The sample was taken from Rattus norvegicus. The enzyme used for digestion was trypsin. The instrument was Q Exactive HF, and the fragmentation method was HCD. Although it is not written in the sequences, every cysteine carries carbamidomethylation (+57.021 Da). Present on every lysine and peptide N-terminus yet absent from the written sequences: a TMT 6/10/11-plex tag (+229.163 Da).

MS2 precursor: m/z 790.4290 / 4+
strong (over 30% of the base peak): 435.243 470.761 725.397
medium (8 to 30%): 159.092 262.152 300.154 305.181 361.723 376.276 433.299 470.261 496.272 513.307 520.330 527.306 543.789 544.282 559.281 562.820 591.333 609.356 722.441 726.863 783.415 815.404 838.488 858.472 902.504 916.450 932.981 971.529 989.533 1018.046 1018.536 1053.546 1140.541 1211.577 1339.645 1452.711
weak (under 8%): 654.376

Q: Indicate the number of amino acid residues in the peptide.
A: Residues: 27.

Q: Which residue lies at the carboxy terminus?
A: Arginine (R)

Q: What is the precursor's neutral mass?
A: The m/z less the proton mass (1.00728), all multiplied by 4, is 3157.687 Da.

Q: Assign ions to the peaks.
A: 262.15 (y2 +SR), 559.28 (y5 +PAE), 815.40 (y7 +QQ), 916.45 (y8 +T), 1140.54 (y10 +SH), 1211.58 (y11 +A), 1339.65 (y12 +Q), 1452.71 (y13 +I), 726.86 (y13++), 783.42 (y14++ +L), 932.98 (y17++ +DAL), 989.53 (y18++ +I), 1018.05 (y19++ +G), 1053.55 (y20++ +A), 496.27 (b2 +EH), 609.36 (b3 +L), 305.18 (b3++), 722.44 (b4 +L), 361.72 (b4++), 435.24 (b5++ +M(ox)), 470.76 (b6++ +A), 527.31 (b7++ +L), 562.82 (b8++ +A), 591.33 (b9++ +G), 300.15 (int(IDA))

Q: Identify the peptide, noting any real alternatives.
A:
1. EHLLM(ox)ALAGIDALLIQASHTQQPAESR	high